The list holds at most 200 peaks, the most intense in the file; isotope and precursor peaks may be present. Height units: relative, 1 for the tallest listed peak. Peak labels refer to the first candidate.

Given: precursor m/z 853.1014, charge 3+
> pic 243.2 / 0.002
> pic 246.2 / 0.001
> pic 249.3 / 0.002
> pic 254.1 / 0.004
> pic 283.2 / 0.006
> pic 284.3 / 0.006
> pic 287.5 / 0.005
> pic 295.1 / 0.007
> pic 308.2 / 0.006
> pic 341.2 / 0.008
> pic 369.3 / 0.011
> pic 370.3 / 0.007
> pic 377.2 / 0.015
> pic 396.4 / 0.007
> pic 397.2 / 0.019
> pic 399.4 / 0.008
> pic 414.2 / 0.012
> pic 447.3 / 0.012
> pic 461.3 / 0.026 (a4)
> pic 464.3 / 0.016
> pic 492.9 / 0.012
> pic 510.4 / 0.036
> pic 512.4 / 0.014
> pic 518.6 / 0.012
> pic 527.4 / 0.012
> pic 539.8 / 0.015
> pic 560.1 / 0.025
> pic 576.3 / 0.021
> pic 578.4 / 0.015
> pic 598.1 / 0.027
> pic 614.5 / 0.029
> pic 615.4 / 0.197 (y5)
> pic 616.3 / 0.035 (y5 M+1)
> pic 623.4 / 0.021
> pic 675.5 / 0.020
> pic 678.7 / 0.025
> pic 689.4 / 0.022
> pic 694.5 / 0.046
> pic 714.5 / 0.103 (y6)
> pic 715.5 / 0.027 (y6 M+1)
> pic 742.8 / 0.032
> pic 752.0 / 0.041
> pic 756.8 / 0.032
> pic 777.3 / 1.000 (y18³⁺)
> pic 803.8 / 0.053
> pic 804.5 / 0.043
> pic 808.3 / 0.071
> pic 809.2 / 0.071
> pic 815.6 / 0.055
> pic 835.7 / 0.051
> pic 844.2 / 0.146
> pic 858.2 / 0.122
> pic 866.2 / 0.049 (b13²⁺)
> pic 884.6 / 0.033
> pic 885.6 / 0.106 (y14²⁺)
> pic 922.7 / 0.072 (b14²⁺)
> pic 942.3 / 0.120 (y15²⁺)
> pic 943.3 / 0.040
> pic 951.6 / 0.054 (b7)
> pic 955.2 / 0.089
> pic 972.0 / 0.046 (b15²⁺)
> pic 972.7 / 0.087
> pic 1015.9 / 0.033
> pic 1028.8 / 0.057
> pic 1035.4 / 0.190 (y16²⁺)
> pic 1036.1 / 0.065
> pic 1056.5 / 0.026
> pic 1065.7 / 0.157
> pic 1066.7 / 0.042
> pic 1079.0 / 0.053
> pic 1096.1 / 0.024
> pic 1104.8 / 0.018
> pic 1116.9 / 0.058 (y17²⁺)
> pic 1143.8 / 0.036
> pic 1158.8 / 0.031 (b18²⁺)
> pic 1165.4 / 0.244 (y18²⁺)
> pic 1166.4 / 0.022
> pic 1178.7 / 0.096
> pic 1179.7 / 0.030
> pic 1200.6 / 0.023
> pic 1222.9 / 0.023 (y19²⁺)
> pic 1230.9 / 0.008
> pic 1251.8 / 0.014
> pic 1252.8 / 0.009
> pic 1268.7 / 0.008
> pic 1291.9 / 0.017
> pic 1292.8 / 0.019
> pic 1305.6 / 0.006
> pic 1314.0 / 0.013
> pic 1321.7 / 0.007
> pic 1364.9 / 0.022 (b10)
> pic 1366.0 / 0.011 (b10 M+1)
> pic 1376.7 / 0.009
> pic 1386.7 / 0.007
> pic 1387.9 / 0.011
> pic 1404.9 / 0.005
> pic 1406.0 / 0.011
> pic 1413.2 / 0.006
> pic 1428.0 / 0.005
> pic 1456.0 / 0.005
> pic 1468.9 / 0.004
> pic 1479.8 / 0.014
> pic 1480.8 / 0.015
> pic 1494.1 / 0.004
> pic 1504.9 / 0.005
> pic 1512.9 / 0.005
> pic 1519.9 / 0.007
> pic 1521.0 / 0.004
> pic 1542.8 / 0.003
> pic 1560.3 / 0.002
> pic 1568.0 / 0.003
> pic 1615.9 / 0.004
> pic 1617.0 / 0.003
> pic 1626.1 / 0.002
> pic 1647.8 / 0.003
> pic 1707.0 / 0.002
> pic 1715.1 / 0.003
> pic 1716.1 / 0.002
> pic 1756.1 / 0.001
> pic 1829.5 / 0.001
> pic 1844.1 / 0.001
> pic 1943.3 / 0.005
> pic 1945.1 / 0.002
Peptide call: LDPYWLYHLYDK(+8.01)DIVPFEGR(+10.01) - 0.99
Chemical formula: C111[13C]12H171N21[15N]6O32 | Share of listed intensity explained: 50% | Bonds covered: 12 of 19 | Precursor neutral mass: 2556.282 Da | Residues whose order the peaks leave open: H8-Y10, D11-D13, P16-E18, G19-R20

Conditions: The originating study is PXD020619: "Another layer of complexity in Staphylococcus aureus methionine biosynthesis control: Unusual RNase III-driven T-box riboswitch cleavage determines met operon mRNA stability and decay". The material is from Staphylococcus aureus subsp. aureus str. Newman. Experimental condition: strain: Newman; material: cells; medium: chemically defined medium without methionine; treatment: methionine addition after methionine deprivation; dose: 10 mM methionine. The proteins were cleaved with trypsin. Fragments were measured at unit resolution, so match them within 0.5 m/z.